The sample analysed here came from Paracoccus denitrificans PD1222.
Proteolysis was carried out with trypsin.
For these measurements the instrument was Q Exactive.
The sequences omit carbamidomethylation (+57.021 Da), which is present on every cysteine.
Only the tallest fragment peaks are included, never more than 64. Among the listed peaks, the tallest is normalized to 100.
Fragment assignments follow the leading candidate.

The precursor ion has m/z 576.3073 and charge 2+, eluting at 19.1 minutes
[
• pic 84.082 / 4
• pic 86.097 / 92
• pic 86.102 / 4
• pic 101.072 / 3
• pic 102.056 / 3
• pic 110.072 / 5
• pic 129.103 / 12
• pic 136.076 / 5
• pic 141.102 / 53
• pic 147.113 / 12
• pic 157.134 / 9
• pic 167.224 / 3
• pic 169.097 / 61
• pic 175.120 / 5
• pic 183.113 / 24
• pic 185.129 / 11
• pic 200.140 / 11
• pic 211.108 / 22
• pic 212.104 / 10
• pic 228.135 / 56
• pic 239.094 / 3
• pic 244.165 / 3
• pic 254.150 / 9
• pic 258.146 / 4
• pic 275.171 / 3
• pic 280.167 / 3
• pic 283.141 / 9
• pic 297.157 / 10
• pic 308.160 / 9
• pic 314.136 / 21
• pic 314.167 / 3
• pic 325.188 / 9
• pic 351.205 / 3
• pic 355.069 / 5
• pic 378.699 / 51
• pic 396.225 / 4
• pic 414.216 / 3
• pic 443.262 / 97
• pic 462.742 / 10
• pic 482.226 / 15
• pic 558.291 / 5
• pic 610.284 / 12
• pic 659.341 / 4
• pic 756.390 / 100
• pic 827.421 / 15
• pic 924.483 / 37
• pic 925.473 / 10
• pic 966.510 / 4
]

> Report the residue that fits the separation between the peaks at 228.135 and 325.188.
Between the peaks lies a gap of 97.053, matching proline (P), for which the residue mass is 97.053.

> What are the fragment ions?
y1 +K = 147.11 | y2 +Q = 275.17 | y4 +PA = 443.26 | y5 +D = 558.29 | y6 +T = 659.34 | y7 +P = 756.39 | y7++ = 378.70 | y8 +A = 827.42 | y8++ = 414.22 | y9 +P = 924.48 | y9++ = 462.74 | b2 +LN = 228.14 | b3 +P = 325.19 | b4 +A = 396.23 | y1-H2O = 129.10 | y2-NH3 = 258.15 | b2-NH3 = 211.11 | b3-NH3 = 308.16 | a2 = 200.14 | int(PA-CO) = 141.10 | int(PA) = 169.10 | int(NP) = 212.10 | int(NPA) = 283.14 | int(PAQ) = 297.16 | int(PTD) = 314.14 | int(PAPTD) = 482.23 | int(PTDPAQ) = 610.28 | imm(K-NH3) = 84.08 | imm(L/I) = 86.10 | imm(Q) = 101.07

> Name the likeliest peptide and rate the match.
1) LNPAPTDPAQK 99%

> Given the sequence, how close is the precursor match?
Using the theoretical m/z of 576.3064, one obtains an error of +1.6 ppm.

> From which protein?
Membrane protein insertase YidC (yidC, A1B0E4), residues 552 to 562.

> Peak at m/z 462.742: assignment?
The ion y9++ gives the peak at m/z 462.742; it corresponds to the last 9 residues (PAPTDPAQK), charge 2+.

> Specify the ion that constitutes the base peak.
At m/z 756.390: y7, corresponding to the last 7 residues (PTDPAQK), charge 1+.